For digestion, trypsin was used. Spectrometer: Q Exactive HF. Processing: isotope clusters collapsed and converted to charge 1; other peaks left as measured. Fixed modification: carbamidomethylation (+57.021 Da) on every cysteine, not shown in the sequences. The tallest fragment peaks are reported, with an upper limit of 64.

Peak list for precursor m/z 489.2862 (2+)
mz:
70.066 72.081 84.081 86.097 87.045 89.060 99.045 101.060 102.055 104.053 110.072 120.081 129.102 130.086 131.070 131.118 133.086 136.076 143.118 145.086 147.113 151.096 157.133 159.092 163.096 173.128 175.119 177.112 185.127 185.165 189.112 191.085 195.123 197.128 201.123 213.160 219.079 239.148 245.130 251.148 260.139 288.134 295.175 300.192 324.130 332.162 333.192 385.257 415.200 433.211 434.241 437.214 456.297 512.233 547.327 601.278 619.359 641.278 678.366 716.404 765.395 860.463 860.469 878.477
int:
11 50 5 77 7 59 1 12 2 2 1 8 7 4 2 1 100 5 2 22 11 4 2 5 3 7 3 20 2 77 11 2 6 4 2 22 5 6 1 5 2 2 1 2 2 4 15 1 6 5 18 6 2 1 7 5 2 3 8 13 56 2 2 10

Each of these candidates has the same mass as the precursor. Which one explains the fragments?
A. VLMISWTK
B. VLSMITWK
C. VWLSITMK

B
Matches among the b and y ions: 5 for A, 9 for B and 2 for C.

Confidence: high
Marked peaks: 72.081 is Imm-V; 84.081 is Imm-K-NH3; 86.097 is Imm-L/I; 104.053 is Imm-M; 129.102 is y1-H2O; 130.086 is y1-NH3; 147.113 is y1; 159.092 is Imm-W; 173.128 is internal-LS-CO; 185.165 is a2; 191.085 is internal-SM-CO; 201.123 is internal-LS; 213.160 is b2; 219.079 is internal-SM; 245.130 is internal-MI; 260.139 is internal-TW-CO; 288.134 is internal-TW; 300.192 is b3; 332.162 is internal-LSM; 333.192 is y2; 433.211 is internal-SMIT; 434.241 is y3; 547.327 is y4; 678.366 is y5; 765.395 is y6; 860.469 is y7-H2O; 878.477 is y7